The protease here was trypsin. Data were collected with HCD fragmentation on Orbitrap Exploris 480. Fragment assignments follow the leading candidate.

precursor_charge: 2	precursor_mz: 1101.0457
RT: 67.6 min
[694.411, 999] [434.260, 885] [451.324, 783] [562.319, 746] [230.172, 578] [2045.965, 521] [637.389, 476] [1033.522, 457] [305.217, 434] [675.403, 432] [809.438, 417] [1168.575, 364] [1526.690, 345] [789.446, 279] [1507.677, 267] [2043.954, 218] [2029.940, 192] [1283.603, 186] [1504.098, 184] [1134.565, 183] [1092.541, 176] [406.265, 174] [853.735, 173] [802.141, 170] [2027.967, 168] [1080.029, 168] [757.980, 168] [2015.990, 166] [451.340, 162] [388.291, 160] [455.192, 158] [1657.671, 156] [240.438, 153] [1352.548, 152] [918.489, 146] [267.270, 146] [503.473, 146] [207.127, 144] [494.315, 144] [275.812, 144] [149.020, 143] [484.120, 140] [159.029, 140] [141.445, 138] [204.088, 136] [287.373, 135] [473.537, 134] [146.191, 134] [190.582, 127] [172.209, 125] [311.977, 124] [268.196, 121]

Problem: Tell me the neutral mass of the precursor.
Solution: With 1.00728 as the proton mass, (m/z − 1.00728) × 2 = 2200.077 Da.

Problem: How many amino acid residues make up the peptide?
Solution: Peptide length = 14 residues.

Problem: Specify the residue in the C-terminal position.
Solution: The residue is lysine (K).

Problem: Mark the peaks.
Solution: 451.32 is y1 +K(+304.21); 637.39 is y3 +GE; 694.41 is y4 +G; 809.44 is y5 +D; 1168.58 is y8 +TEE; 1283.60 is y9 +D; 1526.69 is y11 +NE; 434.26 is b1 +(+304.21)-E; 562.32 is b2 +Q; 675.40 is b3 +I; 789.45 is b4 +N; 918.49 is b5 +E; 1033.52 is b6 +D; 1134.57 is b7 +T; 1507.68 is b10 +EED; 406.27 is a1; 1092.54 is precursor-NH3²⁺; 305.22 is intact tag

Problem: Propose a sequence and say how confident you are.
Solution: (+304.21)-EQINEDTEEDGGEK(+304.21) (confidence 0.99)

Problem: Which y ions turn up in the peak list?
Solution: y1, y3, y4, y5, y8, y9 and y11.

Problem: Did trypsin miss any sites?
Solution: The peptide contains none.

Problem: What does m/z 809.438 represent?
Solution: The peak at m/z 809.438 is assigned to y5, which represents the last 5 residues (DGGEK), charge 1+.

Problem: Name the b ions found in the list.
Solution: b1, b2, b3, b4, b5, b6, b7 and b10.